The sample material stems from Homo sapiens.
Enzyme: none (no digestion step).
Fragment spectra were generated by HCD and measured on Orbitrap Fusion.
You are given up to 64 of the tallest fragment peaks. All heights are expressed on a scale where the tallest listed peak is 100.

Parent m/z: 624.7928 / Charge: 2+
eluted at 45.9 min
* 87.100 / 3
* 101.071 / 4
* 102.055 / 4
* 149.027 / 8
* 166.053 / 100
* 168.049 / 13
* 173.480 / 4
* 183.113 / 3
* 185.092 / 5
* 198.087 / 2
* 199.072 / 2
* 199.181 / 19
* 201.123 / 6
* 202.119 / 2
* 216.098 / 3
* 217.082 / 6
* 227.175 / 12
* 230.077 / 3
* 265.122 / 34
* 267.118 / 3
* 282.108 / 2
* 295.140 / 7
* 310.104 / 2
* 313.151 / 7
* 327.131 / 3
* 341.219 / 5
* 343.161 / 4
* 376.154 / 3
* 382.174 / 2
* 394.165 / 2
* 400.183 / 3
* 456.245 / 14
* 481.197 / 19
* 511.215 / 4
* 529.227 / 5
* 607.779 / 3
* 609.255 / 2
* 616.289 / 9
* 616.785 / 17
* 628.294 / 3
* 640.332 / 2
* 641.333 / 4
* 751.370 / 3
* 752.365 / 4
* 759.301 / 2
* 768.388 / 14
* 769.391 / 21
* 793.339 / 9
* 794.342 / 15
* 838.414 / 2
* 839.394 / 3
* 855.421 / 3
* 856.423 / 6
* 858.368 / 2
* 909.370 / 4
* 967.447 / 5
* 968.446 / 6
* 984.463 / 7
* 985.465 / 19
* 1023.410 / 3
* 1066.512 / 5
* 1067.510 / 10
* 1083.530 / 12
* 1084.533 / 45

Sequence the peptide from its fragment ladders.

Neutral mass 1247.571 Da (precursor m/z 624.7928, 2+).

From the C-terminus, the y series, with water plus one proton (19.018) as its origin:
y1 166.053: +147.035 = M(+15.99)
y2 265.122: +99.069 = V
y3 394.165: +129.043 = E
y4 481.197: +87.032 = S
y5 609.255: +128.058 = Q
y7 793.339: +184.084 = a gap, perhaps P + S
The last y ion falls 455.24 short of MH+, which corresponds to an open gap

Series: b; read from: N-terminus; start: a proton (1.007):
b2 227.175: +226.168 = perhaps L/I + L/I
b3 341.219: +114.044 = N
b4 456.245: +115.026 = D
b6 640.332: +184.087 = a gap, perhaps P + S
b7 768.388: +128.056 = Q
b8 855.421: +87.033 = S
b9 984.463: +129.042 = E
b10 1083.530: +99.067 = V
How far from the last b ion to MH+ minus water? 147.04 = M(+15.99)

From these steps alone: <gap 226.168>ND<gap 184.087>QSEVM[Oxidation].

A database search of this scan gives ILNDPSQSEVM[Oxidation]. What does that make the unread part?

226.168: IL, 226.168 by calculation
184.087: PS, 184.085 by calculation
The whole peptide comes to 1247.570 Da, against 1247.571 measured.

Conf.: confident, 99%
Assignments: 166.053 = y1, 265.122 = y2, 394.165 = y3, 481.197 = y4, 609.255 = y5, 793.339 = y7, 227.175 = b2, 341.219 = b3, 456.245 = b4, 640.332 = b6, 768.388 = b7, 855.421 = b8, 984.463 = b9, 1083.530 = b10, 201.123 = y2-CH4SO, 376.154 = y3-H2O, 1066.512 = b10-NH3, 199.181 = a2, 185.092 = internal PS, 198.087 = internal SQ-H2O, 199.072 = internal SE-H2O, 216.098 = internal SQ, 217.082 = internal SE, 230.077 = internal ND, 295.140 = internal PSQ-H2O, 313.151 = internal PSQ, 327.131 = internal NDP, 343.161 = internal LND, 400.183 = internal PSQS, 529.227 = internal PSQSE, 628.294 = internal PSQSEV, 101.071 = immonium Q, 102.055 = immonium E